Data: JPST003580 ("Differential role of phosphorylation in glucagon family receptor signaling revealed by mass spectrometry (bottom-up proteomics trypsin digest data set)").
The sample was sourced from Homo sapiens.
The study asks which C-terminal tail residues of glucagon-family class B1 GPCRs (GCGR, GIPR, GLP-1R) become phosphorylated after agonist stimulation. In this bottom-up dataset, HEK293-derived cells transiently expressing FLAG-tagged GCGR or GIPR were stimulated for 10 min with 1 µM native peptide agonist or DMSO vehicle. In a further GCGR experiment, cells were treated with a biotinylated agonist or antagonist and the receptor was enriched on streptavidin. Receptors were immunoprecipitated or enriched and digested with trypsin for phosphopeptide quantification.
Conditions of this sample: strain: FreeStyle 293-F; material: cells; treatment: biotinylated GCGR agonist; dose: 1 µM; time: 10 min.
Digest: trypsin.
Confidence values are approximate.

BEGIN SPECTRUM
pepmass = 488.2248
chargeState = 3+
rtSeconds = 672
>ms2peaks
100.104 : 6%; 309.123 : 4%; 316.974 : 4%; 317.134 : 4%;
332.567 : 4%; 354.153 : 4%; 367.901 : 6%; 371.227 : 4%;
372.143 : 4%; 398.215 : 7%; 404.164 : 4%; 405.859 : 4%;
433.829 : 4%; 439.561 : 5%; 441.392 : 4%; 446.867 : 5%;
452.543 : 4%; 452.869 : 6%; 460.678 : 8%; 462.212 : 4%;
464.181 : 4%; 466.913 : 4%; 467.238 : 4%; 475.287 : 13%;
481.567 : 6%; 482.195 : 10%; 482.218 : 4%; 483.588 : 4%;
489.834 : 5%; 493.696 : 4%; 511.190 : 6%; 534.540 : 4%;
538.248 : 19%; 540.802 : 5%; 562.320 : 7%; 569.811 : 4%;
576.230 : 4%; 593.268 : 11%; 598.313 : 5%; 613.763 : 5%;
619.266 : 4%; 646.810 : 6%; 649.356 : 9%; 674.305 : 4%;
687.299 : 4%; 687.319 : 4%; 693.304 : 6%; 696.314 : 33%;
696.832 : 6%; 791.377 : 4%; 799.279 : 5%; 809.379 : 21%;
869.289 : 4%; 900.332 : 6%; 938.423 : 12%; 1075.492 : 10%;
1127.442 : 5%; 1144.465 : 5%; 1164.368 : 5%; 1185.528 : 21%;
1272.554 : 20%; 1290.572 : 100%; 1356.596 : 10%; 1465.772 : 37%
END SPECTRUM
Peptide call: ATSQHEC[Carbamidomethyl]SSSQLK
Match probability: 0.99
PTMs: carbamidomethylation on C7
Calculated monoisotopic mass: 1461.6518 Da
Matched intensity: 52%
Bond coverage: 8 of 12
Taxon: Homo sapiens
Stretches of unproven order: S3-Q4, S10-K13
Marked peaks:
- 475.287: y4
- 562.320: y5 +S
- 649.356: y6 +S
- 809.379: y7 +C[Carbamidomethyl]
- 938.423: y8 +E
- 1075.492: y9 +H
- 538.248: y9++
- 1290.572: y11 +SQ
- 696.314: y12++ +T
- 371.227: y3-NH3
- 791.377: y7-H2O
- 1185.528: y10-H2O
- 593.268: y10-H2O++
- 1272.554: y11-H2O
- 687.319: y12-H2O++
- 482.218: precursor-H2O+++